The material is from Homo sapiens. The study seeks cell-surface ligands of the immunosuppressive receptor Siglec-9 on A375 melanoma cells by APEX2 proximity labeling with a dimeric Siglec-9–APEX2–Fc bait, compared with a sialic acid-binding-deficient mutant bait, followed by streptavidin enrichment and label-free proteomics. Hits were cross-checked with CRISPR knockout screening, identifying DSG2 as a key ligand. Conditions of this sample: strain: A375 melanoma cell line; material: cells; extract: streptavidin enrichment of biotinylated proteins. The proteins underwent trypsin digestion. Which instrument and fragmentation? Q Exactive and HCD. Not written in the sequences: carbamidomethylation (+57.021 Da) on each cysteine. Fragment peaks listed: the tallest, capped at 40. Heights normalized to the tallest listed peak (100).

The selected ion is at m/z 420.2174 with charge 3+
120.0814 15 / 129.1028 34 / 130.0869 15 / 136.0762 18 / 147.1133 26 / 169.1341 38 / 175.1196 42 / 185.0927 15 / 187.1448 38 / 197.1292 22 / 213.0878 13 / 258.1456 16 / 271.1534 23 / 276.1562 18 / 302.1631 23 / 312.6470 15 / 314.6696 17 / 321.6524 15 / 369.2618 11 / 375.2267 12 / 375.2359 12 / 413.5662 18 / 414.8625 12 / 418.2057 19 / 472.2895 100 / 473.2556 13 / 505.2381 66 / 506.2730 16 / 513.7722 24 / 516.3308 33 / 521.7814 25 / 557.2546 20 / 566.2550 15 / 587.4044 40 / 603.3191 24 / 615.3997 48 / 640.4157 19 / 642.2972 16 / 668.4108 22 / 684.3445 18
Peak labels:
mz,ion
147.1133,y(1)+ +K
276.1562,y(2)+ +E
375.2267,y(3)+ +V
603.3191,y(5)+ +PM
302.1631,y(5)++
473.2556,y(8)++ +KDV
185.0927,b(2)+ +SP
557.2546,b(5)+ +EKD
129.1028,y(1)-H2O+
130.0869,y(1)-NH3+
258.1456,y(2)-H2O+
Plausible peptides:
1. SPEKDVPMVEK (99%)
Formula: C54H91N13O19S | Calculated mass: 1257.6275 Da | Precursor error: +2.3 ppm | Explained intensity: 22% | Order taken from the database: S1-P2, K4-D5, P7-M8